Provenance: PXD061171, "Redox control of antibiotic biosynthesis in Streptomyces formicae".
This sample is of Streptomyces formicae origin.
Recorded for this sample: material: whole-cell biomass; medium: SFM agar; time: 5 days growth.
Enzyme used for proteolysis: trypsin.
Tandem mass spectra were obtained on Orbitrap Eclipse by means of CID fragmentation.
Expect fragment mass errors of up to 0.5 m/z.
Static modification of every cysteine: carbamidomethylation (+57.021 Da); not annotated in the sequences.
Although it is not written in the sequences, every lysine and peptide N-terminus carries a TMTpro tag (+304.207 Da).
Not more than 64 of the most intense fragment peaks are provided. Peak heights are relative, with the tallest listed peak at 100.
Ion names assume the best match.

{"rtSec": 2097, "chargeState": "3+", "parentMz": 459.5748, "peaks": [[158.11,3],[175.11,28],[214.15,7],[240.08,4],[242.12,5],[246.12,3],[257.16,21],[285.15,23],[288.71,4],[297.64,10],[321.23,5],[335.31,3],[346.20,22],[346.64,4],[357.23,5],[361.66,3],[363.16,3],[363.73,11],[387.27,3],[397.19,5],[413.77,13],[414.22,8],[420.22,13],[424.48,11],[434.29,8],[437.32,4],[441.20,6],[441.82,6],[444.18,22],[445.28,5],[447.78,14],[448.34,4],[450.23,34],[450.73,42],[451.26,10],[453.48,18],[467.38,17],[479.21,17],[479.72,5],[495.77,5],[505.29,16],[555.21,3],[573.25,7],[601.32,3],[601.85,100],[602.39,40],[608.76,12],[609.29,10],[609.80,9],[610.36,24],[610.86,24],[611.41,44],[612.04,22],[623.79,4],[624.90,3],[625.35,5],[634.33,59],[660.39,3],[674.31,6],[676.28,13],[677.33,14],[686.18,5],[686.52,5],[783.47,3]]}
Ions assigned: y1 +R 175.11, y3 +PD 387.27, y4 +G 444.18, y5 +E 573.25, y6 +I 686.18, y8 2+ +RD 479.21, b1 +D 420.22, b3 2+ +RD 346.20, b5 2+ +IE 467.38, b6 2+ +G 495.77, b8 2+ +PD 601.85, y1-NH3 158.11, b3-NH3 674.31, y4 13C 445.28
Possible sequences:
1. DRDIEGPDR, near certain
Elemental formula: C50[13C]7H94N16[15N]2O21
Calculated mass: 1375.7016 Da
Matched intensity: 29%
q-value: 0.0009
Protein match: glycogen phosphorylase (KY5_5584, A0A291QG66)
Location: 100-108
Neutral mass: 1375.703 Da
Residues the ladder does not order: R2-D3, P7-D8